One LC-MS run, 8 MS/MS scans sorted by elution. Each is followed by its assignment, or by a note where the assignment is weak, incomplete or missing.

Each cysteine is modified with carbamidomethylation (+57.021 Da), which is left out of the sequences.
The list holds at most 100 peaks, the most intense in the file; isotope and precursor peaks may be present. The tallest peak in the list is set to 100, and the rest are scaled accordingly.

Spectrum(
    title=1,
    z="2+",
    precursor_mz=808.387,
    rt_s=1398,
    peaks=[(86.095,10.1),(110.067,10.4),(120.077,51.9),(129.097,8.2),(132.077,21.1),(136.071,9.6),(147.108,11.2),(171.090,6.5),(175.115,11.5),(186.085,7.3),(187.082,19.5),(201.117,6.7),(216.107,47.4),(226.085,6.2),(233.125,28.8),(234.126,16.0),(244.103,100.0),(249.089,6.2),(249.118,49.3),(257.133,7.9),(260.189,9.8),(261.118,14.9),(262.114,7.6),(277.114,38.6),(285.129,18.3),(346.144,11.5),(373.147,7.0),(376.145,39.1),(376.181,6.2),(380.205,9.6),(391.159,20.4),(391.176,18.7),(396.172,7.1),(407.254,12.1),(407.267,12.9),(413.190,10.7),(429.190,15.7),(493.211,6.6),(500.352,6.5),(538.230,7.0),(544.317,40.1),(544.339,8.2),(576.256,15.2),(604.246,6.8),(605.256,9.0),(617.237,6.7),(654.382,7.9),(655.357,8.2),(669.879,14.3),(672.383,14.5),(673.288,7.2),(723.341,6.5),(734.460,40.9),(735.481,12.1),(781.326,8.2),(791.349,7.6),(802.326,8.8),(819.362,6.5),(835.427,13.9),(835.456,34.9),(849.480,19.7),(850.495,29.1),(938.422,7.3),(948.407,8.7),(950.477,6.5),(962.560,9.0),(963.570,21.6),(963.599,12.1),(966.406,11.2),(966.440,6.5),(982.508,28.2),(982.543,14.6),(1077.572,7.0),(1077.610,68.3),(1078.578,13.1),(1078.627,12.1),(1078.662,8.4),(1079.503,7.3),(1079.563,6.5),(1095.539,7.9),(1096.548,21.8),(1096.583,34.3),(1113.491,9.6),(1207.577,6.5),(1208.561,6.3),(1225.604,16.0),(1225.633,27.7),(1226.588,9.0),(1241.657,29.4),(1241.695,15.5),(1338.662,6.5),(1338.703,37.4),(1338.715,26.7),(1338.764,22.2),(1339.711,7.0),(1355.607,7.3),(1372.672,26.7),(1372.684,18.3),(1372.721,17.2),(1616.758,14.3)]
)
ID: GWFENFYQHFLK
Estimated confidence: high, 99%
Peak labels:
407.27  y3
544.32  y4
672.38  y5
835.46  y6
982.51  y7
1096.55  y8
1225.60  y9
1372.67  y10
391.18  b3
781.33  b6
605.26  b9++
655.36  y5-NH3
1207.58  y9-H2O
1208.56  y9-NH3
617.24  b5-NH3
86.10  L/I immonium

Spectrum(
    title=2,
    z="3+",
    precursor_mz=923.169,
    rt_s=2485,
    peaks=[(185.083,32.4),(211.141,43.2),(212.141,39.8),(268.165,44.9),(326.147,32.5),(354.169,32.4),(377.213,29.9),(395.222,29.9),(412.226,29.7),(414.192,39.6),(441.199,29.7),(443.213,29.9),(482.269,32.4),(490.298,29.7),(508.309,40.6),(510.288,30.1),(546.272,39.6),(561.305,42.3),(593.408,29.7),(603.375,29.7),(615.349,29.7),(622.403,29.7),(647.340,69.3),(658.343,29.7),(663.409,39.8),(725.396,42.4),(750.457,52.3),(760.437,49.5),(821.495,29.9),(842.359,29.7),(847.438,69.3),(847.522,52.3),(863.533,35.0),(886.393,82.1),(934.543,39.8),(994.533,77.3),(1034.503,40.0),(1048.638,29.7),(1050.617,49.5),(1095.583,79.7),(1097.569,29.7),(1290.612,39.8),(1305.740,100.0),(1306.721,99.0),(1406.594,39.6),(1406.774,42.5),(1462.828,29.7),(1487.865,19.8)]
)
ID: SPPLLLEIANPSETPITFSLSGGIADK
Estimated confidence: low, 60%
Also possible: SPPLLLEIANPSQTPITFSLSGGIADK picked at isotope +1 (very low, 25%)
Peak labels, assuming the first:
647.34  y7
760.44  y8
847.44  y9
994.53  y10
1095.58  y11
1406.77  y14
395.22  b4
508.31  b5
750.46  b7
863.53  b8
934.54  b9
377.21  b4-H2O
490.30  b5-H2O
603.38  b6-H2O
663.41  int. PPLLLE

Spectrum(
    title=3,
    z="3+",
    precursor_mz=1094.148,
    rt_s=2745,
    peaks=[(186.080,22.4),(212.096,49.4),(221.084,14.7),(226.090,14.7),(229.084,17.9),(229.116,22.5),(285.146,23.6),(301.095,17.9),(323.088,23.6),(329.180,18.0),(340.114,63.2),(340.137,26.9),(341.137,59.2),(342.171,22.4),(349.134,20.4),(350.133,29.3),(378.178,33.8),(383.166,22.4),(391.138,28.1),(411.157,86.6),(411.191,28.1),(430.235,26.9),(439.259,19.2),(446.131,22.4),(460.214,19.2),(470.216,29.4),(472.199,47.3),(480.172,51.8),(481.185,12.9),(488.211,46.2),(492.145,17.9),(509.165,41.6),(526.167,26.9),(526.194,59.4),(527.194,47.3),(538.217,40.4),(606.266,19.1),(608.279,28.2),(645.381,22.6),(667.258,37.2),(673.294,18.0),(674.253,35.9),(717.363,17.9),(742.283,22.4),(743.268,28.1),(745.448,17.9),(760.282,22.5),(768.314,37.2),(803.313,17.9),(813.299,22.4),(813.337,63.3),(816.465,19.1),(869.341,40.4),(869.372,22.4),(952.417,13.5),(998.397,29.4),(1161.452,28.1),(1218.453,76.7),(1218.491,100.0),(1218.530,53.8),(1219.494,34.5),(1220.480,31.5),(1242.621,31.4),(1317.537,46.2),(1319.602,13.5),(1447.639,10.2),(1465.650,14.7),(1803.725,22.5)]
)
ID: [Gln->pyro-Glu]-QNNADFSTILNAYAPNVFVGYETTECCAK
Estimated confidence: fairly high, 90%
Peak labels:
378.18  y3
538.22  y4
667.26  y5
768.31  y6
869.34  y7
998.40  y8
1161.45  y9
1218.49  y10
1317.54  y11
411.16  b4
526.19  b5
760.28  b7
509.17  b5-NH3
742.28  b7-H2O
743.27  b7-NH3
383.17  a4
350.13  int. DFS
1219.49  y10 isotope

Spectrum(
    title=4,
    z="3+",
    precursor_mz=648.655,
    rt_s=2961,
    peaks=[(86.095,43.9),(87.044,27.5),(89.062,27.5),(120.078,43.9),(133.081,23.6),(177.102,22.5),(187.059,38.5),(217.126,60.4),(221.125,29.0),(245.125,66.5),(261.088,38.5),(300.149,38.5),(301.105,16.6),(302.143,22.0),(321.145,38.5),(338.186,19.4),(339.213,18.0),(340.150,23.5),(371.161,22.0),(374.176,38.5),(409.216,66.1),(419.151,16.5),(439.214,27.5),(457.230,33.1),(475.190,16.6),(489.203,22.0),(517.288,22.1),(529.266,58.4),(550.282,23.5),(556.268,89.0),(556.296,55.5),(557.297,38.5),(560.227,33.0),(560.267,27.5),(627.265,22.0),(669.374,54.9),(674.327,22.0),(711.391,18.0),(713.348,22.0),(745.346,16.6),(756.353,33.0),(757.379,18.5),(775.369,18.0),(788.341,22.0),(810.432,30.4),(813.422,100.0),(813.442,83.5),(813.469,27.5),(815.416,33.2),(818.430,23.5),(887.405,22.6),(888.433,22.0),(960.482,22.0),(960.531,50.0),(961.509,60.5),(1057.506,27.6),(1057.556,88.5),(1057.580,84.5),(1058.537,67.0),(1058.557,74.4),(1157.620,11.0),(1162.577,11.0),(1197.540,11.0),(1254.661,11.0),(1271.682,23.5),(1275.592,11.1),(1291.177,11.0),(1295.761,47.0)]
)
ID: GEIMEIDVPFGSIFAYR
Estimated confidence: high, 99%
Peak labels:
338.19  y2
409.22  y3
556.30  y4
669.37  y5
813.42  y7
960.48  y8
1057.56  y9
529.27  y9++
757.38  y13++
300.15  b3
560.23  b5
788.34  b7
887.41  b8
1275.59  b12
86.10  L/I immonium
120.08  F immonium
557.30  y4 isotope
1058.56  y9 isotope

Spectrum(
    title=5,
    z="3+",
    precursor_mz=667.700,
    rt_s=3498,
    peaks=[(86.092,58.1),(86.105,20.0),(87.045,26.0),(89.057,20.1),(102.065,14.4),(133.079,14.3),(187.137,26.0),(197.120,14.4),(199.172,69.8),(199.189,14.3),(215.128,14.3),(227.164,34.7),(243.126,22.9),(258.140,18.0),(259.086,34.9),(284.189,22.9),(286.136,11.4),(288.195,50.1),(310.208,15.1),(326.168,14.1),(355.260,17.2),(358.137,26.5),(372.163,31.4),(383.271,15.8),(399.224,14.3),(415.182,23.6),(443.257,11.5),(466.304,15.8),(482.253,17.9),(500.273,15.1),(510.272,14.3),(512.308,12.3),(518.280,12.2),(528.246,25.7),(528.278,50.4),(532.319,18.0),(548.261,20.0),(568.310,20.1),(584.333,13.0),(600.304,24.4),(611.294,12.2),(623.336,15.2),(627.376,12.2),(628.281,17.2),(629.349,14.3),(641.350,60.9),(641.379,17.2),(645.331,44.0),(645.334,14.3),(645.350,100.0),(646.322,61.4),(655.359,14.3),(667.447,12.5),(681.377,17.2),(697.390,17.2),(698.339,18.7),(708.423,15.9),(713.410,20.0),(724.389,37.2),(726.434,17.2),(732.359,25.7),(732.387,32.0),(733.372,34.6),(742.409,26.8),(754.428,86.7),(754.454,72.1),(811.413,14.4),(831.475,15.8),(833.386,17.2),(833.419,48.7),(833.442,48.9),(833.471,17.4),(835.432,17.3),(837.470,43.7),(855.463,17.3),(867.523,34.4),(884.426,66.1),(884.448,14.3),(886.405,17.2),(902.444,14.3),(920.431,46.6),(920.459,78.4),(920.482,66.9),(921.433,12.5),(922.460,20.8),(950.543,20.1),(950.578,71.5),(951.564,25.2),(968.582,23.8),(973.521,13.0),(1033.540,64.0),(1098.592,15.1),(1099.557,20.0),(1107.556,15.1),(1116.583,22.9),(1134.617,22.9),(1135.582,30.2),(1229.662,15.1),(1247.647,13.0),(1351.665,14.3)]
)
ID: ILGVEEIITLSTSPMELR
Estimated confidence: high, 99%
Peak labels:
645.33  y5
732.36  y6
833.42  y7
920.46  y8
1033.54  y9
1247.65  y11
383.27  b4
512.31  b5
641.35  b6
754.43  b7
867.52  b8
968.58  b9
902.44  y8-H2O
1116.58  y10-H2O
1229.66  y11-H2O
623.34  b6-H2O
950.54  b9-H2O
399.22  int. LGVE
415.18  int. GVEE

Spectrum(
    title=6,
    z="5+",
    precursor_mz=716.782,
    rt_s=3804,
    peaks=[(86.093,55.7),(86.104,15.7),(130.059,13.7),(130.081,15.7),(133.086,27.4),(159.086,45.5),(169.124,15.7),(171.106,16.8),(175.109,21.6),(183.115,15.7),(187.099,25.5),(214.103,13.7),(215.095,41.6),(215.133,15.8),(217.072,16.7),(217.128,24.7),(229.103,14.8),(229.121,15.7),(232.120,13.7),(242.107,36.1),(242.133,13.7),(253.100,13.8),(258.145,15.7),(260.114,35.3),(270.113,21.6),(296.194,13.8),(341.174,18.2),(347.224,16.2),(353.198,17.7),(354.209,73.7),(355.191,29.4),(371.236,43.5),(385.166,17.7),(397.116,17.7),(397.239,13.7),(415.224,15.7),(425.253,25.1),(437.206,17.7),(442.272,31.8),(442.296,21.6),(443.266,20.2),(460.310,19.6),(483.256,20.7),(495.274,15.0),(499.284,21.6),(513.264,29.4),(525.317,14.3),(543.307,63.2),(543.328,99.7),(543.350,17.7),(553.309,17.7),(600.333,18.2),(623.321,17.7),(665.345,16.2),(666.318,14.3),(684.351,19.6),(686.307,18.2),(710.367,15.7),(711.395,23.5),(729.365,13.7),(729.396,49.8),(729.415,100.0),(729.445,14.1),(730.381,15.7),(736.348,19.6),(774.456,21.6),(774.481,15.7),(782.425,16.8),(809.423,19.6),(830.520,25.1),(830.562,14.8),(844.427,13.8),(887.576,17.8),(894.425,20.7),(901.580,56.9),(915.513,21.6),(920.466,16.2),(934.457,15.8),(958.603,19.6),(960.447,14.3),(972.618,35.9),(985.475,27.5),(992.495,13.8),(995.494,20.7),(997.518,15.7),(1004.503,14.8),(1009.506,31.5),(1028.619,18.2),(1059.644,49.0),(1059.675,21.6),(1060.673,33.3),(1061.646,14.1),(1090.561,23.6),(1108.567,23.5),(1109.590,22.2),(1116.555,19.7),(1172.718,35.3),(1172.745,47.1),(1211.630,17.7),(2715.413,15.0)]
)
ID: ESVSVAHVEAVSKLPSKEELMGMLLSVWTAPVR
Estimated confidence: fairly high, 90%
Peak labels:
371.24  y3
442.27  y4
543.33  y5
729.40  y6
915.51  y8
809.42  b8
1009.51  b10
1108.57  b11
354.21  y3-NH3
425.25  y4-NH3
525.32  y5-H2O
711.40  y6-H2O
385.17  b4-H2O
920.47  b9-H2O
1090.56  b11-H2O
710.37  b14-NH3++
995.49  b19-NH3++
1211.63  b23-NH3++
258.15  int. SVA

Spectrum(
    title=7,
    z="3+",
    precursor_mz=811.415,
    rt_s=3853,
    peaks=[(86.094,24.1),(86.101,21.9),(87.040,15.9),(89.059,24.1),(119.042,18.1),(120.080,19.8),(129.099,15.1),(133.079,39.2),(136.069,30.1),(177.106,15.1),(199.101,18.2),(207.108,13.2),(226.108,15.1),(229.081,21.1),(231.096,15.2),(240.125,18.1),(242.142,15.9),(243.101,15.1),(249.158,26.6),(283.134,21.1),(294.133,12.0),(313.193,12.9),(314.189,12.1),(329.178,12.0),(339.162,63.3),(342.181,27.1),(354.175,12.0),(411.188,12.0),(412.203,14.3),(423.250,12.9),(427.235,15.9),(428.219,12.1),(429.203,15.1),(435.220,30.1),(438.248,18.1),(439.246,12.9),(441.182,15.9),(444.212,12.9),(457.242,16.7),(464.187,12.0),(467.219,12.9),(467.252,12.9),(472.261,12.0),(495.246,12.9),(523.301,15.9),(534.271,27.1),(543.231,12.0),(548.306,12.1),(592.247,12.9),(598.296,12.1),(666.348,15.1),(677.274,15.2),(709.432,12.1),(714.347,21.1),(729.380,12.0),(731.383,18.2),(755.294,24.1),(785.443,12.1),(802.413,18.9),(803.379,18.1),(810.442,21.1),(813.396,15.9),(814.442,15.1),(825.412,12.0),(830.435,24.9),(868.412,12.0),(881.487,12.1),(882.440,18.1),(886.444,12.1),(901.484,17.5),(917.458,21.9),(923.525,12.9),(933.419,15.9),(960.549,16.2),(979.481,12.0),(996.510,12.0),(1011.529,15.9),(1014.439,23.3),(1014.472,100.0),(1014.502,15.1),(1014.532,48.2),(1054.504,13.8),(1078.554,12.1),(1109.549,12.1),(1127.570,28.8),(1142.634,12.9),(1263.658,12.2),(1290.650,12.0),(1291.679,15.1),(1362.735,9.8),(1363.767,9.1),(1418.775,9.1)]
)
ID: FDLNAGIVLQAYIPDSYEYLK
Estimated confidence: fairly high, 90%
Peak labels:
802.41  y6
1014.47  y8
1127.57  y9
1290.65  y10
731.38  b7
830.44  b8
1142.63  b11
1418.78  b13
1109.55  y9-H2O
714.35  b7-NH3
86.09  L/I immonium
120.08  F immonium

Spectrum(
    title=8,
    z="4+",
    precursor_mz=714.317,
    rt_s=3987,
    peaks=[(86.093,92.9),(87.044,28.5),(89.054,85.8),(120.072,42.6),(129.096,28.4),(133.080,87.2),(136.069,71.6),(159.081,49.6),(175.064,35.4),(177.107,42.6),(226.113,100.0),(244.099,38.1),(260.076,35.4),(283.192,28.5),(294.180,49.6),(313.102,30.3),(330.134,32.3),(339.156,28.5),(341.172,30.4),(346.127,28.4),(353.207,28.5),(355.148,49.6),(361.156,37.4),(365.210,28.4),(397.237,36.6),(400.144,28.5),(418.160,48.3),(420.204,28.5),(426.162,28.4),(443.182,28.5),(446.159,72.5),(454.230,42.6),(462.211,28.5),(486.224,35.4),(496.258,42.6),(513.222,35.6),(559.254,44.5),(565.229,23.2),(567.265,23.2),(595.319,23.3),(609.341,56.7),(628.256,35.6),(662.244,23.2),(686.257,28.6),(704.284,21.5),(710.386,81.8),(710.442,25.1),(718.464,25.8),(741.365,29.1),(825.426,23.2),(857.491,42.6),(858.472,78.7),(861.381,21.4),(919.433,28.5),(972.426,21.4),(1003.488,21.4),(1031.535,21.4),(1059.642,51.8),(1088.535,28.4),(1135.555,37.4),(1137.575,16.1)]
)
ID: DSGWISLCTCNPQEAYDFTLMAFK
Estimated confidence: fairly high, 90%
Peak labels:
294.18  y2
496.26  y4
609.34  y5
710.39  y6
1135.56  y9
446.16  b4
559.25  b5
741.37  b7-H2O

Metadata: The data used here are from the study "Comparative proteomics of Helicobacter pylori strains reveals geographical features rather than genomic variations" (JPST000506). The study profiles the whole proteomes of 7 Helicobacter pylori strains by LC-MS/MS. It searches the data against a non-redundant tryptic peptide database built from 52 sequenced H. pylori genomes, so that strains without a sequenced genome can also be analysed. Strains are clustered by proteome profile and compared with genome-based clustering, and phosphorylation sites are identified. Proteins were digested with trypsin.